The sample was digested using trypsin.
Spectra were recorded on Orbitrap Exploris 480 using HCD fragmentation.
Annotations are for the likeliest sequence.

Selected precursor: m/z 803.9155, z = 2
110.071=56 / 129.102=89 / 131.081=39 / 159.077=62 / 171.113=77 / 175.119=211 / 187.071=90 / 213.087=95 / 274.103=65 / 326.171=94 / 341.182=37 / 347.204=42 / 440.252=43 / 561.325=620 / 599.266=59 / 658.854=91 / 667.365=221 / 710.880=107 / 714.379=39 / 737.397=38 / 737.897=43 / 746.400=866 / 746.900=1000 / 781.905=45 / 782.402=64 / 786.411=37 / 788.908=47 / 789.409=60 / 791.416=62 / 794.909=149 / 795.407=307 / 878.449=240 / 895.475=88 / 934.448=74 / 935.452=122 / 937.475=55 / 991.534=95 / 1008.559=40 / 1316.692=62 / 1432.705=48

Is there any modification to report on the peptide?
No, none.

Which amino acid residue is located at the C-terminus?
R, that is, arginine.

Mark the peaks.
{"a2": 159.077, "y1": 175.119, "b2": 187.071, "internal-PD": 213.087, "b3": 274.103, "internal-PDL": 326.171, "y3": 347.204, "y10^2": 561.325, "b6": 599.266, "y12-NH3^2": 658.854, "y12^2": 667.365, "y13^2": 710.880, "y14-H2O^2": 737.397, "y14-H2O^2 13C": 737.897, "y14^2": 746.400, "y14^2 13C": 746.900, "y7-NH3": 791.416, "prec-H2O^2": 794.909, "prec-NH3^2": 795.407, "y8-NH3": 878.449, "y8": 895.475, "y9-NH3": 991.534, "y9": 1008.559, "y12-NH3": 1316.692, "b14": 1432.705}

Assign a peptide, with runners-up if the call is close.
DASPDLISSAFRTAR
Posterior probability: 0.99

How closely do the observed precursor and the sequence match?
The theoretical m/z is 803.9128, which gives an error of +3.3 ppm.